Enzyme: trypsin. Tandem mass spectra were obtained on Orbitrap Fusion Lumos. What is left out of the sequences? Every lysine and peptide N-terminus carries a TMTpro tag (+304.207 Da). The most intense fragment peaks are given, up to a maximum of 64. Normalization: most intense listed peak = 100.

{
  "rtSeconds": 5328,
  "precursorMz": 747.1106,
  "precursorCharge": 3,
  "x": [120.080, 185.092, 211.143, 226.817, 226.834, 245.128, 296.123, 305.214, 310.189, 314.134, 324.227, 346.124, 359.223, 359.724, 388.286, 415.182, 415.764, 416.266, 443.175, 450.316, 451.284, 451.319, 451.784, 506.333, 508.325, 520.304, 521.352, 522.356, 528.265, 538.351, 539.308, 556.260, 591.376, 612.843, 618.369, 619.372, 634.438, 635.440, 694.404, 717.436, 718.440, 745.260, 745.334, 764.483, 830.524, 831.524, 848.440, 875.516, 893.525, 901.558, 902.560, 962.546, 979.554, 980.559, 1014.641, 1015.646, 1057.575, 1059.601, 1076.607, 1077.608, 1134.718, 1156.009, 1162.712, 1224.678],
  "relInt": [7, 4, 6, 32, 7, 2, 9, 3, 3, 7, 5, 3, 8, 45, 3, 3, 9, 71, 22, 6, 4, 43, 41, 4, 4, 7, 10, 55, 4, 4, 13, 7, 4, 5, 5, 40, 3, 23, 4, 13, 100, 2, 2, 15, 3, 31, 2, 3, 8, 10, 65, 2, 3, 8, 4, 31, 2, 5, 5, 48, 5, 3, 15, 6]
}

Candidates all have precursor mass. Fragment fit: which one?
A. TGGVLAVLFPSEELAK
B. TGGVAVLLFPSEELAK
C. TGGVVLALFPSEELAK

Answer: C, TGGVVLALFPSEELAK. For the b and y ions, the match counts are 15 for A, 15 for B and 17 for C.

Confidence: very strong, 99%
Interpreted peaks: 718.440 is b5; 902.560 is b7; 522.356 is y2; 1077.608 is y7; 451.319 is y1; 619.372 is b4; 831.524 is b6; 1015.646 is b8; 635.440 is y3; 443.175 is internal-PSEE; 1162.712 is b9; 764.483 is y4; 539.308 is y7++; 296.123 is internal-PSE-H2O; 893.525 is y5; 980.559 is y6; 314.134 is internal-PSE; 120.080 is Imm-F; 556.260 is internal-PSEEL; 520.304 is b3; 1224.678 is y8; 1134.718 is a9; 1059.601 is y7-H2O; 612.843 is y8++; 185.092 is internal-PS; 591.376 is a4; 305.214 is intact tag; 875.516 is y5-H2O; 346.124 is internal-SEE; 962.546 is y6-H2O; 245.128 is internal-FP